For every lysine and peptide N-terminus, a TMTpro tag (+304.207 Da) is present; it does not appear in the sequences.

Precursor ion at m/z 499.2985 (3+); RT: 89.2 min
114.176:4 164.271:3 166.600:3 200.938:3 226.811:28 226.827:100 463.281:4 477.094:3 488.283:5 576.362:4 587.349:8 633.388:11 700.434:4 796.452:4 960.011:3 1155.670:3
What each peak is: y4 at 488.283, y5 at 587.349, y6 at 700.434, b2 at 463.281, b3 at 576.362, b4 at 633.388, b5 at 796.452
Rank 1: SAIGYIVEALR - 0.99
Mods: only the fixed ones; Mass error: +0.4 ppm; Matched intensity: 21%; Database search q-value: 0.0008; Order not fixed by the main ion series: S1-A2, E8-R11

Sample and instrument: The protease used was trypsin. Acquisition was done on Orbitrap Fusion Lumos.